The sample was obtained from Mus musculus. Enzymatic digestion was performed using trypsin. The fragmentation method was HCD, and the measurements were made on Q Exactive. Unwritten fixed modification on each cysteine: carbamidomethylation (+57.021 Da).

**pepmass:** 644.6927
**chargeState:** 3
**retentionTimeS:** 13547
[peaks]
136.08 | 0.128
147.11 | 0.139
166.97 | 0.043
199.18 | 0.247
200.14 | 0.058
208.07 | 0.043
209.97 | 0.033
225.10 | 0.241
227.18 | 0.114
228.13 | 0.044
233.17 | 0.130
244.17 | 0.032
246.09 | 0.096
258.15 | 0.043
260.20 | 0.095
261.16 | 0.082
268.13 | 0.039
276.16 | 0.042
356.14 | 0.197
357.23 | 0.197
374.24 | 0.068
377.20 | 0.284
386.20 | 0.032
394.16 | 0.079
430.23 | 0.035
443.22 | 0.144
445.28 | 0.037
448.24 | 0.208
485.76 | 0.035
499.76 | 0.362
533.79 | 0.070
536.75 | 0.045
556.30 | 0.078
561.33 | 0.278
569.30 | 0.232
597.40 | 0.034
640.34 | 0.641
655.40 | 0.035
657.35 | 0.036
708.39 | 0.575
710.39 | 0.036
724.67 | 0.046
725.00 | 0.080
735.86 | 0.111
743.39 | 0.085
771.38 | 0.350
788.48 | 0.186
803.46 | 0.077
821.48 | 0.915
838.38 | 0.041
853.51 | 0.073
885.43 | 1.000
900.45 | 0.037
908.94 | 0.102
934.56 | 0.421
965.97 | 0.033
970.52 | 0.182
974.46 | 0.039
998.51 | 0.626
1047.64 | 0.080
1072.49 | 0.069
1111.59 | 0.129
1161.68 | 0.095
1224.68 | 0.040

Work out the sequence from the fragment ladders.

For the precursor at m/z 644.6927 in charge state 3+, the neutral mass is 1931.056 Da.

y-ion series, C-terminus onward, starting at 19.018 (water plus a proton):
y1 147.11: +128.09 = K
y2 276.16: +129.05 = E
y3 377.20: +101.04 = T
y4 448.24: +71.04 = A
y5 561.33: +113.09 = L/I
y6 708.39: +147.06 = F
y7 821.48: +113.09 = L/I
y8 934.56: +113.08 = L/I
y9 1047.64: +113.08 = L/I
How far from the last y ion to MH+? 884.42 = a gap, not read here

Starting from a proton (1.007), the b series reads from the N-terminus:
b(n) 357.23: +356.22 = a gap, not read here
b(n) 569.30: +212.07 = a gap that could be D + P
b(n) 640.34: +71.04 = A
b(n) 771.38: +131.04 = M
b(n) 885.43: +114.05 = N
b(n) 998.51: +113.08 = L/I
b(n) 1111.59: +113.08 = L/I
b(n) 1224.68: +113.09 = L/I

The steps fix [gap 356.22][gap 212.07]AMNLLLFLATEK, where a mass stands for residues that they leave open. Any L could be I.

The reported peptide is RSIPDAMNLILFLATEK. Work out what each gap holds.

RSI accounts for the 356.22 gap (calc. 356.217).
PD accounts for the 212.07 gap (calc. 212.080).
The peptide's calculated mass is 1931.055 Da.

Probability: 99%
Identified fragments: 147.11 -> y1+ +K; 276.16 -> y2+ +E; 377.20 -> y3+ +T; 448.24 -> y4+ +A; 561.33 -> y5+ +L; 708.39 -> y6+ +F; 821.48 -> y7+ +L; 934.56 -> y8+ +I; 1047.64 -> y9+ +L; 357.23 -> b3+ +RSI; 569.30 -> b5+ +PD; 640.34 -> b6+ +A; 771.38 -> b7+ +M; 386.20 -> b7++; 885.43 -> b8+ +N; 443.22 -> b8++; 998.51 -> b9+ +L; 499.76 -> b9++; 1111.59 -> b10+ +I; 556.30 -> b10++; 1224.68 -> b11+ +L; 258.15 -> y2-H2O+; 430.23 -> y4-H2O+; 743.39 -> a7+; 970.52 -> a9+; 199.18 -> internal-LI-CO; 200.14 -> internal-NL-CO; 227.18 -> internal-LI; 228.13 -> internal-NL; 233.17 -> internal-LF-CO; 246.09 -> internal-MN; 261.16 -> internal-LF; 374.24 -> internal-ILF; 445.28 -> internal-LFLA